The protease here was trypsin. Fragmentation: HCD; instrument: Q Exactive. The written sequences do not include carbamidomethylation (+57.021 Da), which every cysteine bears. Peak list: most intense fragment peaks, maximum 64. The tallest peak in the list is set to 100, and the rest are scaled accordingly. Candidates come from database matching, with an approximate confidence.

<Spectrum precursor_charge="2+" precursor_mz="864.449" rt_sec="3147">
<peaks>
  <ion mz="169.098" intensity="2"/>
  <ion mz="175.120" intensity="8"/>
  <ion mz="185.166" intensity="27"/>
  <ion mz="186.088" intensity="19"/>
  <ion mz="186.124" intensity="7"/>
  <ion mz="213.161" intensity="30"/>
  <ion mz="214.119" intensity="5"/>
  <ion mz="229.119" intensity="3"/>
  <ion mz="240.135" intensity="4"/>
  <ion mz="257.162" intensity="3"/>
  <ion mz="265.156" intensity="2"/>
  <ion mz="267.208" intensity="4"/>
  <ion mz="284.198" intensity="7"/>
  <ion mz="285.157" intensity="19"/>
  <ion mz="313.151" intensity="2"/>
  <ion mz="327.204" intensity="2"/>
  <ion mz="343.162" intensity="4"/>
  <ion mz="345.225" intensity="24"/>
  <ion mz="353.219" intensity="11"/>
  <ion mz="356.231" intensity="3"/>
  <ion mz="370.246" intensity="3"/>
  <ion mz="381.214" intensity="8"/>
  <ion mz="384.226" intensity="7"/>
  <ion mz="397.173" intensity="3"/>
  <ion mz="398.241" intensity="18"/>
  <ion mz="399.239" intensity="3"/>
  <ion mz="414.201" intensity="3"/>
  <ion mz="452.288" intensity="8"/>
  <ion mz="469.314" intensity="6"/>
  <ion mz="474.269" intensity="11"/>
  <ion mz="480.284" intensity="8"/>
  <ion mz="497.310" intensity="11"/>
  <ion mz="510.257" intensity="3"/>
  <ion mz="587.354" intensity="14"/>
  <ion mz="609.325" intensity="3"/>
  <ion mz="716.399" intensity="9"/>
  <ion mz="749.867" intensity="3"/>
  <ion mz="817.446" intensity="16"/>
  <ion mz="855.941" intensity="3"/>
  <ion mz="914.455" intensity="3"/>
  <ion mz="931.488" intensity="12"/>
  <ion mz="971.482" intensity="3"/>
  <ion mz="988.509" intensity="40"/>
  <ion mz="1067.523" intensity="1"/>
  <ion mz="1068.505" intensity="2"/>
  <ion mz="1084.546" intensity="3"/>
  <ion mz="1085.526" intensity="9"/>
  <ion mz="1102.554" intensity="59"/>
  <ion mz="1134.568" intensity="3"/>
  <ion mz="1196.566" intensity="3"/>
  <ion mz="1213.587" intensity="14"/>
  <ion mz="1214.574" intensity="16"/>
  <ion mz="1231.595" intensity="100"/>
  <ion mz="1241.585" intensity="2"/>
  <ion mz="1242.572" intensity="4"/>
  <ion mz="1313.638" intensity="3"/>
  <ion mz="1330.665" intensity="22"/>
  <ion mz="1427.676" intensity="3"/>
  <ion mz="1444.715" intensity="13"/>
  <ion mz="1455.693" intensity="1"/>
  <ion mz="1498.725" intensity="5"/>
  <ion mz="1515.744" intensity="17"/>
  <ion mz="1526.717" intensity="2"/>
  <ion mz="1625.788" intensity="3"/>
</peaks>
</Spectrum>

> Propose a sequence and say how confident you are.
LVANVENGNTELEGLR
P(correct): 99%
Other candidates: -

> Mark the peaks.
y1 (175.120); a2 (185.166); int AN (186.088); int NV-CO (186.124); b2 (213.161); int NV (214.119); int VE (229.119); b3 (284.198); int VAN (285.157); int NVE (343.162); y3 (345.225); a4 (370.246); b4-NH3 (381.214); int VANV (384.226); b4 (398.241); int ANVE (414.201); a5 (469.314); y4 (474.269); b5-NH3 (480.284); b5 (497.310); y5 (587.354); b6-NH3 (609.325); y6 (716.399); y14-NH3^2+ (749.867); y7 (817.446); parent-NH3^2+ (855.941); y8-NH3 (914.455); y8 (931.488); y9-NH3 (971.482); y9 (988.509); y10-H2O (1084.546); y10-NH3 (1085.526); y10 (1102.554); y11-H2O (1213.587); y11-NH3 (1214.574); y11 (1231.595); y12-NH3 (1313.638); y12 (1330.665); y13-NH3 (1427.676); y13 (1444.715); y14-NH3 (1498.725); y14 (1515.744)

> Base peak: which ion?
m/z 1231.595 is y11: the last 11 residues (ENGNTELEGLR), charge 1+.

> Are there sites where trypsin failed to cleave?
No missed sites.